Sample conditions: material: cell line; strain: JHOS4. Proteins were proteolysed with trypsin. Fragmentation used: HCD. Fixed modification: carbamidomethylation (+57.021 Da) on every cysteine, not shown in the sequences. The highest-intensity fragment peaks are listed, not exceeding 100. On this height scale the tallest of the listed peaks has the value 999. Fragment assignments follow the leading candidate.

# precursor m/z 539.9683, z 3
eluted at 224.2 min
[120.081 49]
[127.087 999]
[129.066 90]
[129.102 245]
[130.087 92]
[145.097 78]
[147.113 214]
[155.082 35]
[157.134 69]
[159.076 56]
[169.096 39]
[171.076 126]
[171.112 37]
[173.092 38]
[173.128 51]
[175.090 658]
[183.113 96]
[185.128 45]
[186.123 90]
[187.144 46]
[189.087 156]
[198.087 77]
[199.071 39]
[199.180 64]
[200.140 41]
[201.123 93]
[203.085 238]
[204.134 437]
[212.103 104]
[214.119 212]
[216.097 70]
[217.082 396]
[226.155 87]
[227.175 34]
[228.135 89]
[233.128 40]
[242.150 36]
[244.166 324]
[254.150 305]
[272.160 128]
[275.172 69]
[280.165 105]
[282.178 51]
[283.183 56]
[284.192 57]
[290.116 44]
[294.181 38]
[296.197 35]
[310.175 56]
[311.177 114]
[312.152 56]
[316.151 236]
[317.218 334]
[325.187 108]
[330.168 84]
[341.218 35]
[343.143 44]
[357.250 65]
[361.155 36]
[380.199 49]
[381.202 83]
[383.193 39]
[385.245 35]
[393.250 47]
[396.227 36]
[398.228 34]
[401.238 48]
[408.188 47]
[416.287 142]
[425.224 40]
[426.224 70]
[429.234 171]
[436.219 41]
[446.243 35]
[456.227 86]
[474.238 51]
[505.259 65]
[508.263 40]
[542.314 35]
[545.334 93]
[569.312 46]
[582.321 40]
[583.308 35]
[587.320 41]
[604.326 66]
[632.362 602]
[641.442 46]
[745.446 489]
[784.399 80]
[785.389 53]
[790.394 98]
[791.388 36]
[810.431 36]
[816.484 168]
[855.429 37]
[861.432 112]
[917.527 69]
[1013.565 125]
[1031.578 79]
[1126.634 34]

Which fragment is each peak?
147.11,y1 +K
204.13,y2 +G
317.22,y3 +I
416.29,y4 +V
545.33,y5 +E
632.36,y6 +S
745.45,y7 +I
816.48,y8 +A
917.53,y9 +T
1031.58,y10 +N
203.09,b2 +AM
361.16,b4 +GT
474.24,b5 +L
587.32,b6 +L
129.10,y1-18
130.09,y1-17
186.12,y2-18
1013.57,y10-18
343.14,b4-18
456.23,b5-18
569.31,b6-18
784.40,b8-18
785.39,b8-17
175.09,a2
446.24,a5
254.15,internal GTL-18
272.16,internal GTL
290.12,internal MGT
316.15,internal SEV
330.17,internal ISE
341.22,internal LLN
385.25,internal GTLL
429.23,internal ISEV

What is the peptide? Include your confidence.
AMGTLLNTAISEVIGK
Estimated probability: 0.99
Not ruled out: -

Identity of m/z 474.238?
m/z 474.238: b5, the first 5 residues (AMGTL), charge 1+.

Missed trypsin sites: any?
Count: 0.